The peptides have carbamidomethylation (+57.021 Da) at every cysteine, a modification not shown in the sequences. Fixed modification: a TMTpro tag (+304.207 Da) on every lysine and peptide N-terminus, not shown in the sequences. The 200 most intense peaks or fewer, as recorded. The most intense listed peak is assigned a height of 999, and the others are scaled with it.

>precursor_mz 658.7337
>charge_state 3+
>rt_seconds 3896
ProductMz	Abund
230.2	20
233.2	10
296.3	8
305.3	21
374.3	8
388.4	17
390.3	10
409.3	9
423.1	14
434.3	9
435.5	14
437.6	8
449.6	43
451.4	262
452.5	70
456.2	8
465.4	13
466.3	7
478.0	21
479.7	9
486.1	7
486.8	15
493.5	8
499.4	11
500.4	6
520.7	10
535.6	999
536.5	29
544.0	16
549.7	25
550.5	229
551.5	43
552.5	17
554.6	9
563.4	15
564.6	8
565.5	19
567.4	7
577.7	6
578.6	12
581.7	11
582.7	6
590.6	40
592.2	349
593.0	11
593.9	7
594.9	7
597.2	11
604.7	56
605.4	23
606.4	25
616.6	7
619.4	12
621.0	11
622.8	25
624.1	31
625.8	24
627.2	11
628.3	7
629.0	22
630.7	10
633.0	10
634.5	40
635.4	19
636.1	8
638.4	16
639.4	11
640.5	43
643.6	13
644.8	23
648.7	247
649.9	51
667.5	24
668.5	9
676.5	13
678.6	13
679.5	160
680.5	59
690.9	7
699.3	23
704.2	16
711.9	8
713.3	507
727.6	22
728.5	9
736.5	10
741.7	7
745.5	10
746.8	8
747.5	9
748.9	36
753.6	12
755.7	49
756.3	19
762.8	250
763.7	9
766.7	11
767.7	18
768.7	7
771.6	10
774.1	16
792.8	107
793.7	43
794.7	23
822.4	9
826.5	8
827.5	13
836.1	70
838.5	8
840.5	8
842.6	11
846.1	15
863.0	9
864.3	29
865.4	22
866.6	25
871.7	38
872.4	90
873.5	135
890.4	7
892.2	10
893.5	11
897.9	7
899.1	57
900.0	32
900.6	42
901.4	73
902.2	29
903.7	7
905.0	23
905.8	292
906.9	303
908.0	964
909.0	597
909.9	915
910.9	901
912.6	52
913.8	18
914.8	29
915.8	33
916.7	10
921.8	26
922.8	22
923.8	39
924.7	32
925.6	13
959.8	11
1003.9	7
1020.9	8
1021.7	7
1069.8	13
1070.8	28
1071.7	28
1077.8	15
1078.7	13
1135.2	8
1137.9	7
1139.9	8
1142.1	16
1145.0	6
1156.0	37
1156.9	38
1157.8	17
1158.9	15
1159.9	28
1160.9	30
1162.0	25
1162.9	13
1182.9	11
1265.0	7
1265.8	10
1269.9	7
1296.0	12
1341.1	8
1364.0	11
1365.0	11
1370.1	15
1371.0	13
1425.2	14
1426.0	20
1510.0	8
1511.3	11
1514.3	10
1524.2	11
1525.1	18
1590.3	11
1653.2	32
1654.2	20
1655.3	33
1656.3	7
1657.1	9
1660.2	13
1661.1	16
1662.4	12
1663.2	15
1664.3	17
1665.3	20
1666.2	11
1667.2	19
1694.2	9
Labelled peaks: y(1) = 451.4; y(2) = 550.5; y(3) = 679.5; y(4) = 792.8; y(5) = 905.8; y(8)++ = 755.7; b(2)++ = 449.6; b(3)++ = 478.0; b(4)++ = 535.6; b(5)++ = 592.2; b(6)++ = 648.7; b(7)++ = 713.3; b(8)++ = 762.8; y(1) iso1 = 452.5; y(2) iso1 = 551.5; y(3) iso1 = 680.5; y(4) iso1 = 793.7
First choice: CKGDLLEVK - confident
PTMs: only the fixed ones; Formula: C69[13C]21H155N15[15N]6O24S; Theoretical neutral mass: 1973.1801 Da; Bonds covered: 8 of 8; Protein's organism: Homo sapiens; Precursor neutral mass: 1973.179 Da; Order taken from the database: none

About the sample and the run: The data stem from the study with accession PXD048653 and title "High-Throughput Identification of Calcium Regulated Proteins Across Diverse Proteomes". The sample is from Homo sapiens. HEK293T lysate mixed with EGTA, CaCl2, MgCl2 or both, heated 42-62 °C, soluble fraction collected; reduced, alkylated, SP3 cleanup, LysC/trypsin digestion, TMTpro labelling, fractionation; Orbitrap Eclipse LC-MS/MS. Sample conditions: strain: HEK293T; material: cell lysate, soluble fraction after heating; treatment: thermal gradient 42-62 °C (PISA). The proteins underwent trypsin digestion. The measurements used Orbitrap Eclipse as the mass spectrometer and CID for fragmentation. Fragment masses are of low resolution, good to about 0.5 m/z.